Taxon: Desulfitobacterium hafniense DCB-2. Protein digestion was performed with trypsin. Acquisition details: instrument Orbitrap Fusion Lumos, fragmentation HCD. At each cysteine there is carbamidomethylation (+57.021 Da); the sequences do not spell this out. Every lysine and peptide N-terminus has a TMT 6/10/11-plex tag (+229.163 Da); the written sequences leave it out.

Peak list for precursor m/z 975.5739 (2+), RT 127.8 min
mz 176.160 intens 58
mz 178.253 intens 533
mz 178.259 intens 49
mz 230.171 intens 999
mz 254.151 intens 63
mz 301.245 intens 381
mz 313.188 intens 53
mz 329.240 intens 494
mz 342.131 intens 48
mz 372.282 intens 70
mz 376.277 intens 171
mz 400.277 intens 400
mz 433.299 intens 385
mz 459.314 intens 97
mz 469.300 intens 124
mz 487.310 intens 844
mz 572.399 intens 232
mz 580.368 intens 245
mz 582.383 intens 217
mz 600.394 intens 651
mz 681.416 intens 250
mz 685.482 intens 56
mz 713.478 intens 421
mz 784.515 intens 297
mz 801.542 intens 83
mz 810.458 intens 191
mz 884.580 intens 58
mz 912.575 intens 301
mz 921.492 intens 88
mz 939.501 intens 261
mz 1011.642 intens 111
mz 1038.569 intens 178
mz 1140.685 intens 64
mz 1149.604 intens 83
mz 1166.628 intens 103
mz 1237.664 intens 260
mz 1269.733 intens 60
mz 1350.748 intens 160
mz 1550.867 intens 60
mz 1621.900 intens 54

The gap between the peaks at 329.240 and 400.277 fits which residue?
The match is alanine (A): gap 71.037, residue mass 71.037.

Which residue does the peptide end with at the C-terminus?
Residue: lysine (K).

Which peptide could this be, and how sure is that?
VASIIAQVEETFGK
Confidence: firm
Also possible: none

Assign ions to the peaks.
mz,ion
230.171,whole tag
487.310,b3
600.394,b4
329.240,b1
713.478,b5
400.277,b2
433.299,y2
301.245,a1
912.575,b7
784.515,b6
939.501,y6
1237.664,y9
681.416,y4
580.368,y3
572.399,a4
582.383,b4-H2O
810.458,y5
1038.569,y7
376.277,y1
1350.748,y10
469.300,b3-H2O
1011.642,b8
1166.628,y8
459.314,a3
921.492,y6-H2O
1149.604,y8-NH3
372.282,a2
1140.685,b9
1269.733,b10
1550.867,y12
884.580,a7
685.482,a5
1621.900,y13
313.188,IAQ internal

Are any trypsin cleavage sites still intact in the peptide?
Zero.

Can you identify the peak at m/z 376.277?
mz=376.277; ion=y1; description=the last residue (K), charge 1+